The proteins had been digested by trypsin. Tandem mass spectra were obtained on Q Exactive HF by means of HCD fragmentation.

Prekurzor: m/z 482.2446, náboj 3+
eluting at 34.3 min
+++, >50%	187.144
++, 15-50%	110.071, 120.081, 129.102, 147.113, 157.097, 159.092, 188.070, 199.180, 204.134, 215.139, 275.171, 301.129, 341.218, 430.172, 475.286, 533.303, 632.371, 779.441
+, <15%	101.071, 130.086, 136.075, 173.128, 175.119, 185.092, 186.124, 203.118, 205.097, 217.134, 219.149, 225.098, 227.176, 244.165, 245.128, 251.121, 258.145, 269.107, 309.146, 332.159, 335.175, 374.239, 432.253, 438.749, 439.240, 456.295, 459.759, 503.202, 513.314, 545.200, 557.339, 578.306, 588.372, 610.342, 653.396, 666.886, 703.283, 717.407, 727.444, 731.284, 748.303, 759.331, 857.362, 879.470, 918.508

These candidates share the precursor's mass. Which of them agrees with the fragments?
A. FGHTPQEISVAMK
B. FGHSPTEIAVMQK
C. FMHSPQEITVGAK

Answer: C, FMHSPQEITVGAK. Matches (b and y ions) = 2 for A, 3 for B and 8 for C.

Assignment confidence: 0.98
Peaks accounted for: {"120.081": "imm(F)", "110.071": "imm(H)", "475.286": "y5", "275.171": "y3", "147.113": "y1", "129.102": "y1-18", "101.071": "imm(Q)", "374.239": "y4", "588.372": "y6", "251.121": "a2", "503.202": "b4", "717.407": "y7", "857.362": "b7", "130.086": "y1-17", "258.145": "y3-17"}